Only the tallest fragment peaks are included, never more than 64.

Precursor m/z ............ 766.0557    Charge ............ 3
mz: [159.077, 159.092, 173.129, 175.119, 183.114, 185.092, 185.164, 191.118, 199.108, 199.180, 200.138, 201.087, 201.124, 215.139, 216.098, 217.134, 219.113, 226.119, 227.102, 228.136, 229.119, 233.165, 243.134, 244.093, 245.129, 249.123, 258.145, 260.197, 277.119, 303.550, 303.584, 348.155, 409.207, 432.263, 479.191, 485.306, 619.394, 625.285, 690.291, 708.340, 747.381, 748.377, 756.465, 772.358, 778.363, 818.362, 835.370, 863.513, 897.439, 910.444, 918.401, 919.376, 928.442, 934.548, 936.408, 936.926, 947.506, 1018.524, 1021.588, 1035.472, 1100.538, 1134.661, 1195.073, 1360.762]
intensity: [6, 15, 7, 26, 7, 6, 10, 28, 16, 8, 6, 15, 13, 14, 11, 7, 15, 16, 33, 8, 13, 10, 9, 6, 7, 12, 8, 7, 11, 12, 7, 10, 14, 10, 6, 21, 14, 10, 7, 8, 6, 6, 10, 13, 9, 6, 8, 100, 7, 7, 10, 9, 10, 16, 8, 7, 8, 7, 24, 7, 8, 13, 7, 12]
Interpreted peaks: 175.119 -> y1; 216.098 -> b2; 432.263 -> y7^2+; 619.394 -> y5; 835.370 -> b7; 863.513 -> y7; 918.401 -> b8-H2O; 919.376 -> b8-NH3; 934.548 -> y8; 936.408 -> b8; 1021.588 -> y9; 1134.661 -> y10; 1360.762 -> y12
Potential peptides: {"QSQTDFQTPELSAPFALFLR": 0.90}
Modified residues: none
Monoisotopic mass: 2295.1535 Da
Mass error: -3.6 ppm
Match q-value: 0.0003
From protein: Inositol polyphosphate 5-phosphatase K (INPP5K, A0AAF6DM76)
Position in protein: 279-298
Neutral mass: 2295.145 Da

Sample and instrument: Source species: Bos taurus. Recorded for this sample: strain: German Holstein; material: kidney cortex and medulla; medium: total mixed ration, 15% crude protein. Digestion protease: trypsin. The peptides were measured on Q Exactive HF.